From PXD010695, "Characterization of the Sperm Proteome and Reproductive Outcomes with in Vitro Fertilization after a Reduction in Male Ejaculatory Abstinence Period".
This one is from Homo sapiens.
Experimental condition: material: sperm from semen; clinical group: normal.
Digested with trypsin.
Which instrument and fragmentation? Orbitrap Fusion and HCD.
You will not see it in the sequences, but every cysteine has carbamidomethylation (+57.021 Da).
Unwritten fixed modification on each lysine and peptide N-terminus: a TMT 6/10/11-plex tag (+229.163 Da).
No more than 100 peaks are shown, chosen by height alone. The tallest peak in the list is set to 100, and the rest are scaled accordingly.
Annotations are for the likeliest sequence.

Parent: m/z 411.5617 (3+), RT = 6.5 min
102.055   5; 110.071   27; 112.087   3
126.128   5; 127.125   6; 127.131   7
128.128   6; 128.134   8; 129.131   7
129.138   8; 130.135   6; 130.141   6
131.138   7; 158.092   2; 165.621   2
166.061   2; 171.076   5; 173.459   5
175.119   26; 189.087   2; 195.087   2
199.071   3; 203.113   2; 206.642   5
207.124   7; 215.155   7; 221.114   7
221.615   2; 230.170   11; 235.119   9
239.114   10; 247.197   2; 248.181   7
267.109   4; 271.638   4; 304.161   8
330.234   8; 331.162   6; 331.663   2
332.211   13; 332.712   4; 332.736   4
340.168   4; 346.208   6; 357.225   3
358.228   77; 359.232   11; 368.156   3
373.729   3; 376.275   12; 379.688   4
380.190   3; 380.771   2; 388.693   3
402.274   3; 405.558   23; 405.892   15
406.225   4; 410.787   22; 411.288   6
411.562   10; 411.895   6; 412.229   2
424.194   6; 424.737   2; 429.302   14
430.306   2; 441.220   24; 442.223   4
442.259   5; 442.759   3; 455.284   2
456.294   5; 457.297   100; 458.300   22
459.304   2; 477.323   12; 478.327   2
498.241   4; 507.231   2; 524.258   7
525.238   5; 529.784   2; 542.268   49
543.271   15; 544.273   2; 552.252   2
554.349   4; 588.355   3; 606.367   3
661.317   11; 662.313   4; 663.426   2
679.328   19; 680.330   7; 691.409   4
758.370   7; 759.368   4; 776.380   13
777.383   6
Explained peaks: 175.12 [y1+]; 304.16 [y2+]; 441.22 [y3+]; 221.11 [y3++]; 542.27 [y4+]; 271.64 [y4++]; 679.33 [y5+]; 340.17 [y5++]; 776.38 [y6+]; 388.69 [y6++]; 358.23 [b1+]; 457.30 [b2+]; 554.35 [b3+]; 691.41 [b4+]; 346.21 [b4++]; 529.78 [b7++]; 158.09 [y1-NH3+]; 424.19 [y3-NH3+]; 524.26 [y4-H2O+]; 525.24 [y4-NH3+]; 661.32 [y5-H2O+]; 331.16 [y5-H2O++]; 758.37 [y6-H2O+]; 379.69 [y6-H2O++]; 330.23 [a1+]; 429.30 [a2+]; 405.56 [precursor-H2O+++]; 411.56 [precursor+++]; 207.12 [int. PH-CO]; 235.12 [int. PH]; 239.11 [int. HT]; 267.11 [int. HE]; 368.16 [int. THE]; 102.06 [E immonium]; 110.07 [H immonium]; 112.09 [R-NH3 immonium]; 230.17 [cleaved tag]; 126.13 [reporter ion]; 127.13 [reporter ion]; 127.13 [reporter ion]; 128.13 [reporter ion]; 128.13 [reporter ion]; 129.13 [reporter ion]; 129.14 [reporter ion]; 130.14 [reporter ion]; 130.14 [reporter ion]; 131.14 [reporter ion]; 221.62 [y3++ isotope]; 331.66 [y5-H2O++ isotope]; 359.23 [b1+ isotope]; 380.19 [y6-H2O++ isotope]; 405.89 [precursor-H2O+++ isotope]; 406.23 [precursor-H2O+++ 2nd isotope]; 411.90 [precursor+++ isotope]; 412.23 [precursor+++ 2nd isotope]; 430.31 [a2+ isotope]; 442.22 [y3+ isotope]; 458.30 [b2+ isotope]; 459.30 [b2+ 2nd isotope]; 543.27 [y4+ isotope]; 544.27 [y4+ 2nd isotope]; 680.33 [y5+ isotope]; 759.37 [y6-H2O+ isotope]; 777.38 [y6+ isotope]
Call: QVPHTHER - 99%
Modifications: only the fixed ones
Formula: C50[13C]4H86N17[15N]O15
Monoisotopic mass: 1231.6625 Da
Error: +0.7 ppm
Backbone bonds with an ion: 7 of 7
Protein: WD repeat-containing protein 64 (WDR64, B1ANS9)
Organism: Homo sapiens
Observed mass: 1231.663 Da